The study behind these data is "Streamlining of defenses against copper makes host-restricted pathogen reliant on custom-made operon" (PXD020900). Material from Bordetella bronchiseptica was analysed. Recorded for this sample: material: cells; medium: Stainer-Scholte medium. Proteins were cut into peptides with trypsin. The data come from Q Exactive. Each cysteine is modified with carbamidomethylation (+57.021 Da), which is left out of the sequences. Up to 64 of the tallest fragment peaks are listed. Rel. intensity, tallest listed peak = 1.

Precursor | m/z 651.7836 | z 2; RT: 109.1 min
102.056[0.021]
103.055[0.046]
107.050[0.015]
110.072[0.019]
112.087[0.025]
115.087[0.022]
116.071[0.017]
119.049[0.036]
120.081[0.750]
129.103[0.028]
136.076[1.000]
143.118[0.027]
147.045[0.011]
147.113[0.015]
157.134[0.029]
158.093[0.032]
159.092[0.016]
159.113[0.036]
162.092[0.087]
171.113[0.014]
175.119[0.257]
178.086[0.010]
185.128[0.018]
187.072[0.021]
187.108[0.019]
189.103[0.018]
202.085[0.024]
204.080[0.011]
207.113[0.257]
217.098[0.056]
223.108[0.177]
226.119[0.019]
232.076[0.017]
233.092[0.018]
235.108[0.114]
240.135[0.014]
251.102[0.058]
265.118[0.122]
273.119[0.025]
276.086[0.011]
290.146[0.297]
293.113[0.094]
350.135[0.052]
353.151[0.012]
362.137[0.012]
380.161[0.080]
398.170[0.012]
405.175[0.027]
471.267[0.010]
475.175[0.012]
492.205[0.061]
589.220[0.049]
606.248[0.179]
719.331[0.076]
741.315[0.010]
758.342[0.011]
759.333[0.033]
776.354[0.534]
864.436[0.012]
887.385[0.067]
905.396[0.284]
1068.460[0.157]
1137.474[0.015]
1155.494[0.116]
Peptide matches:
  FSYEGLNSDDR [secure]
Precursor mass error: +0.2 ppm
Explained intensity: 90%
Bonds covered: 10 of 10
Protein match: NADH-quinone oxidoreductase (nuoG, A0ABR4RKZ8)
Location: 263-273
Taxon: Bordetella bronchiseptica
Order taken from the database: none
Ions assigned:
102.056[0.021] imm(E)
103.055[0.046] n/a
107.050[0.015] n/a
110.072[0.019] n/a
112.087[0.025] imm(R-NH3)
115.087[0.022] n/a
116.071[0.017] n/a
119.049[0.036] n/a
120.081[0.750] imm(F)
129.103[0.028] n/a
136.076[1.000] imm(Y)
143.118[0.027] int. GL-CO
147.045[0.011] n/a
147.113[0.015] n/a
157.134[0.029] n/a
158.093[0.032] y1-NH3
159.092[0.016] n/a
159.113[0.036] n/a
162.092[0.087] n/a
171.113[0.014] int. GL
175.119[0.257] y1
178.086[0.010] n/a
185.128[0.018] n/a
187.072[0.021] int. EG
187.108[0.019] n/a
189.103[0.018] n/a
202.085[0.024] int. NS
204.080[0.011] n/a
207.113[0.257] a2
217.098[0.056] b2-H2O
223.108[0.177] int. SY-CO
226.119[0.019] n/a
232.076[0.017] n/a
233.092[0.018] int. SY-H2O
235.108[0.114] b2
240.135[0.014] n/a
251.102[0.058] int. SY
265.118[0.122] int. YE-CO
273.119[0.025] y2-NH3
276.086[0.011] n/a
290.146[0.297] y2
293.113[0.094] int. YE
350.135[0.052] int. YEG
353.151[0.012] n/a
362.137[0.012] n/a
380.161[0.080] b3-H2O
398.170[0.012] b3
405.175[0.027] y3
471.267[0.010] n/a
475.175[0.012] y4-NH3
492.205[0.061] y4
589.220[0.049] y5-NH3
606.248[0.179] y5
719.331[0.076] y6
741.315[0.010] n/a
758.342[0.011] y7-H2O
759.333[0.033] y7-NH3
776.354[0.534] y7
864.436[0.012] n/a
887.385[0.067] y8-H2O
905.396[0.284] y8
1068.460[0.157] y9
1137.474[0.015] y10-H2O
1155.494[0.116] y10